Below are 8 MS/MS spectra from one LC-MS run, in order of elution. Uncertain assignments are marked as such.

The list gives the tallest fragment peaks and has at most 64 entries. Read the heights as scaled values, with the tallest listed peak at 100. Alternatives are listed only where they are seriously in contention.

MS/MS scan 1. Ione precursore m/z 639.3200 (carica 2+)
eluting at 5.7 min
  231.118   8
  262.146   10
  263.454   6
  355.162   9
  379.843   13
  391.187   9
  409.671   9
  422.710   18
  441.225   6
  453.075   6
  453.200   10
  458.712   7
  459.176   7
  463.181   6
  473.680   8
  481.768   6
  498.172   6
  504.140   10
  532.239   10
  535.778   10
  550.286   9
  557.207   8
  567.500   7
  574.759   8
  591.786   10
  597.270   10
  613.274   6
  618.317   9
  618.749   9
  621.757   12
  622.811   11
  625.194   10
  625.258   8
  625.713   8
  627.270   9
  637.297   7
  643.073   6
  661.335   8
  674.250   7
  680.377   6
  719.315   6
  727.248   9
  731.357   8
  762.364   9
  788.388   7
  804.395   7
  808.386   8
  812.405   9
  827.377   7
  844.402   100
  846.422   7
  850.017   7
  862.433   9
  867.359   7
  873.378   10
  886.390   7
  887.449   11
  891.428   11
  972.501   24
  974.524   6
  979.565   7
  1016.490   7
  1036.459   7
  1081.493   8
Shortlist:
1. [Glu->pyro-Glu]-EPPKPEQVESR, probability 50%
Precursor neutral mass: 1276.625 Da
Peak identities: 262.146 y2+; 391.187 y3+; 422.710 y7++; 618.317 y5+; 788.388 b7+; 827.377 y7-NH3+; 844.402 y7+; 887.449 b8+; 972.501 y8+; 1016.490 b9+

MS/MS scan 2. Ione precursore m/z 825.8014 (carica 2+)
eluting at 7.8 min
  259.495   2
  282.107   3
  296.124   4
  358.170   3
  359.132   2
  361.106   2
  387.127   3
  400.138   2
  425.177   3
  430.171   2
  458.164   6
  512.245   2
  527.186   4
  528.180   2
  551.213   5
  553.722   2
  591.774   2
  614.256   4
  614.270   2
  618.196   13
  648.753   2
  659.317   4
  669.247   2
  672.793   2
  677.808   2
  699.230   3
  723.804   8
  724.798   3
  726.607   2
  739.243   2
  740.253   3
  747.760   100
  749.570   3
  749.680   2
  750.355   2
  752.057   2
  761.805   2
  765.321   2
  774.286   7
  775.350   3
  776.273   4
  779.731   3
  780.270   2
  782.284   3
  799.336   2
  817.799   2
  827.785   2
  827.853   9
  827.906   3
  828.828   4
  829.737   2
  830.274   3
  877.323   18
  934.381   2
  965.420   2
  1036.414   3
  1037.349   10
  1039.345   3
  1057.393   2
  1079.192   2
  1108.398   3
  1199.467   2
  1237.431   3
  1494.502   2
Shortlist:
1. GVPC[Carbamidomethyl]EAC[Carbamidomethyl]PNN[Deamidated]C[Carbamidomethyl]EDK, probability 60%
2. GVPC[Carbamidomethyl]EAC[Carbamidomethyl]PN[Deamidated]NC[Carbamidomethyl]EDK, probability 35%
Same sequence; the site is what is uncertain.
Precursor neutral mass: 1649.588 Da
Peak identities for the first candidate: 387.127 internal PC[Carbamidomethyl]E; 430.171 y7-H2O++; 458.164 internal PC[Carbamidomethyl]EA; 551.213 y4+; 614.256 b6+; 618.196 internal PC[Carbamidomethyl]EAC[Carbamidomethyl]; 699.230 y11++; 739.243 y12-NH3++; 747.760 y12++; 774.286 b7+; 780.270 y6+; 877.323 y7+; 1037.349 y8+; 1108.398 y9+; 1237.431 y10+; 1494.502 y12+

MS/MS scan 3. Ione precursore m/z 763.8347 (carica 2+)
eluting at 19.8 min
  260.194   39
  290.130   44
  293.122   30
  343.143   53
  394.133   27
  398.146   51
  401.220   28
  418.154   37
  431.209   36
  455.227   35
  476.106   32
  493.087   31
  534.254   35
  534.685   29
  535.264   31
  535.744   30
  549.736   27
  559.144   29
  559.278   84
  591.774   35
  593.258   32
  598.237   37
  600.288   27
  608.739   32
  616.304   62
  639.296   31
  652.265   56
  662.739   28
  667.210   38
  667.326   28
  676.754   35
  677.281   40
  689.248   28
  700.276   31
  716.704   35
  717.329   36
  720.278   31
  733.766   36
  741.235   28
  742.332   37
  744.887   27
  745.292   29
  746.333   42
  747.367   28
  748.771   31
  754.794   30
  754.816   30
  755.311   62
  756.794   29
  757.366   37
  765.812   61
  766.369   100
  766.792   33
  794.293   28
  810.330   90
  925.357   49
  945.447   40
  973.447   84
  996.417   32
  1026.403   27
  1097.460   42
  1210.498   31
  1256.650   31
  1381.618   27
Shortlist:
1. MWIK[Carbamyl]DGTSC[Carbamidomethyl]GSNK, probability 40%
Precursor neutral mass: 1525.655 Da
Peak identities: 290.130 a2+; 431.209 b3+; 652.265 y6+; 717.329 b5+; 755.311 parent-NH3++; 810.330 y8+; 925.357 y9+

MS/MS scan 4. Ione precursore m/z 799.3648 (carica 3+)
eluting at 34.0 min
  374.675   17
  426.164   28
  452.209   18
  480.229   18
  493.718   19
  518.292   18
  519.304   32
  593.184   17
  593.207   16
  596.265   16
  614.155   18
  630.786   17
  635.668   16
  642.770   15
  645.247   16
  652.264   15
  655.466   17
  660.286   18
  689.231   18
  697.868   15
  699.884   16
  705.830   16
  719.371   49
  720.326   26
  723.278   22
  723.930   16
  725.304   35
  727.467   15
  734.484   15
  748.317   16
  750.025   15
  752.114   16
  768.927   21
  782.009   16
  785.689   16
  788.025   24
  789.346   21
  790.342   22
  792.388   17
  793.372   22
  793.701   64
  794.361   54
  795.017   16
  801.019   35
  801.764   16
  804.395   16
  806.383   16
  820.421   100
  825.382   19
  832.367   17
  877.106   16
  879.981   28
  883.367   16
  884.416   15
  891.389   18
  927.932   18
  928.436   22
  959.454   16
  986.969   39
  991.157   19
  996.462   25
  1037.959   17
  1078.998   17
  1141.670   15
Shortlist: no peptide assigned
Precursor neutral mass: 2395.073 Da

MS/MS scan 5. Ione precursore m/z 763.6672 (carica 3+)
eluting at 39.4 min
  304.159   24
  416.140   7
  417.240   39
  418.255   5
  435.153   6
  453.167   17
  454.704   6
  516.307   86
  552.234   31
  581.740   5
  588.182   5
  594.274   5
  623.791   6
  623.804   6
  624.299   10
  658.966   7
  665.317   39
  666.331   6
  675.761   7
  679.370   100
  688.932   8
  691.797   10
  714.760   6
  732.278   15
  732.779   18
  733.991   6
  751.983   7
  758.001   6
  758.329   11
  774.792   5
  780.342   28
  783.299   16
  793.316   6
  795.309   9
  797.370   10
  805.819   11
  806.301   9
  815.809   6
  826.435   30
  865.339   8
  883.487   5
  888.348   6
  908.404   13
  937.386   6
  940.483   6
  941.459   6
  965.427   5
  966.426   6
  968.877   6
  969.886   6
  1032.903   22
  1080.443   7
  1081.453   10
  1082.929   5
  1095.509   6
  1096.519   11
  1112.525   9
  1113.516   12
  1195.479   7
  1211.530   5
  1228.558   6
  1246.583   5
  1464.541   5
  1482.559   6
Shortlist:
1. ADEHVIDQGDD[Dehydrated]GDNFYVIER, probability 60%
2. ADEHVIDQGDDGD[Dehydrated]NFYVIER, probability 15%
3. ADEHVIDQGD[Dehydrated]DGDNFYVIER, probability 10%
Same sequence; the site is what is uncertain.
Precursor neutral mass: 2287.980 Da
Peak identities for the first candidate: 304.159 y2+; 417.240 y3+; 435.153 b4-H2O+; 453.167 b4+; 454.704 b8++; 516.307 y4+; 552.234 b5+; 665.317 b6+; 679.370 y5+; 732.278 b14++; 732.779 b14++ isotope; 780.342 b7+; 805.819 b15++; 826.435 y6+; 908.404 b8+; 940.483 y7+; 965.427 b9+; 966.426 b9+ isotope; 1080.443 b10+; 1095.509 y9-NH3+; 1112.525 y9+

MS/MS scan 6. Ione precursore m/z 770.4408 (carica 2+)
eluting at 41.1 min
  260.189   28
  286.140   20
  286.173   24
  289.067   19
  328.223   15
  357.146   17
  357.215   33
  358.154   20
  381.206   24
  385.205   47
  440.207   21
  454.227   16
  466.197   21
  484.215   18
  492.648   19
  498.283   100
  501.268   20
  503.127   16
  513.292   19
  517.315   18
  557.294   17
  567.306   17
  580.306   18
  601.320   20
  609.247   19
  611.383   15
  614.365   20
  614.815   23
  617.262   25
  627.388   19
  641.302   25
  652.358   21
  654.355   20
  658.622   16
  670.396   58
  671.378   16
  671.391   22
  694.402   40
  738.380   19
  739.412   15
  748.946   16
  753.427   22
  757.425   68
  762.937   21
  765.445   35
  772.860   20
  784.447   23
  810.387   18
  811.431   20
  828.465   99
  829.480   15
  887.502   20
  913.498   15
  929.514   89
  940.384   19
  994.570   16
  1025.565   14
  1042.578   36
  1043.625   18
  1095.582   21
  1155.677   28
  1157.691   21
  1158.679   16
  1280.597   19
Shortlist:
1. ADVVLLTASGPAVK[Carbamyl]R, probability 90%
Precursor mass error: -7.1 ppm
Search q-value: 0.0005
Precursor neutral mass: 1538.867 Da
Peak identities: 286.140 b3+; 286.173 internal LTA; 328.223 internal LLT; 385.205 b4+; 498.283 b5+; 513.292 y10-NH3++; 611.383 b6+; 670.396 y6+; 694.402 b7-H2O+; 739.412 y7-H2O+; 757.425 y7+; 765.445 b8-H2O+; 811.431 y8-NH3+; 828.465 y8+; 929.514 y9+; 1025.565 y10-NH3+; 1095.582 b12+; 1155.677 y11+

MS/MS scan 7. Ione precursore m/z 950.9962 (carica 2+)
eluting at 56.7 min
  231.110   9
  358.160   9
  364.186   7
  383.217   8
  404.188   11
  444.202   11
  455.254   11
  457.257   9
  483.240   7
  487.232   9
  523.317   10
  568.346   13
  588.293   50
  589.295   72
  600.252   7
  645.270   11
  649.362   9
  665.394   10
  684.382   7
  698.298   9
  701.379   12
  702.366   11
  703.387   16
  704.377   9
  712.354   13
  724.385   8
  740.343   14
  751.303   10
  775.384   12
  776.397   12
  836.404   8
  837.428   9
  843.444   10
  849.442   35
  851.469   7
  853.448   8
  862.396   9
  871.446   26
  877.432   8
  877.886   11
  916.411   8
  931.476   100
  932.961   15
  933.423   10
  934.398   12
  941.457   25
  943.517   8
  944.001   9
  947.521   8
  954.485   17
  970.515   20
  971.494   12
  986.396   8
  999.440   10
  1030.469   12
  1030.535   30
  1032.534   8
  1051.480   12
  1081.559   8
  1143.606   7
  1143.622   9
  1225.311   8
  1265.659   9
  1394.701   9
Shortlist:
1. LNSEGGSLLVGVEDSGLVR, probability 90%
Precursor mass error: -6.5 ppm
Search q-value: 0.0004
Precursor neutral mass: 1899.978 Da
Peak identities: 444.202 b4+; 645.270 b7+; 740.343 b8-H2O+; 775.384 y7+; 837.428 y17++; 843.444 a9+; 871.446 b9+; 931.476 y9+; 970.515 b10+; 1030.535 y10+; 1143.622 y11+

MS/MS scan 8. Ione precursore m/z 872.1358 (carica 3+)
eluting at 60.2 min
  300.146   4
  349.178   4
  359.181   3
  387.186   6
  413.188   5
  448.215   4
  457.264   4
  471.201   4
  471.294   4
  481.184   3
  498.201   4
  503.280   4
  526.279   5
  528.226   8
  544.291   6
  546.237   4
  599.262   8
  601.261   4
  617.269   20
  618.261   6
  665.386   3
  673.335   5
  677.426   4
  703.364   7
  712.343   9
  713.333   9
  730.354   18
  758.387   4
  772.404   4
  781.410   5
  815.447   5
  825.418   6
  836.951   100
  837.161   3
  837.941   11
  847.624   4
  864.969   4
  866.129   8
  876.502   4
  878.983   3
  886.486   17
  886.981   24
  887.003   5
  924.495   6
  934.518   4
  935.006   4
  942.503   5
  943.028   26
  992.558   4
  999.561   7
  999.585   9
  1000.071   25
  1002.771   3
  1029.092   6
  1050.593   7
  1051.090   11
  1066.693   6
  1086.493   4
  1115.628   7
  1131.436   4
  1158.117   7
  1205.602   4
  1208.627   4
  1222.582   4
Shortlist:
1. ADLSETIIVPPK[Carbamyl]VSILQHPASNNK, probability 30%
Precursor neutral mass: 2613.386 Da
Peak identities: 387.186 b4+; 448.215 y8++; 457.264 internal ETII; 599.262 b6-H2O+; 617.269 b6+; 712.343 b7-H2O+; 730.354 b7+; 825.418 b8-H2O+; 836.951 y15++; 866.129 parent-H2O+++; 886.486 y16++; 886.981 y16++ isotope; 924.495 b9-H2O+; 934.518 y17-NH3++; 942.503 b9+; 943.028 y17++; 999.561 y18++; 1158.117 y21++; 1208.627 y11+

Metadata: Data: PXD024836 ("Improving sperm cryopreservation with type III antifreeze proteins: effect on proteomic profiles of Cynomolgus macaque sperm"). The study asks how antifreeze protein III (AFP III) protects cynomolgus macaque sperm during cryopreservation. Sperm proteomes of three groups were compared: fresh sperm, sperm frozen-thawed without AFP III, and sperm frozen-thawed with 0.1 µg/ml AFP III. Sample details: organism: Macaca fascicularis; material: sperm. The sample was digested using trypsin. The data come from timsTOF Pro.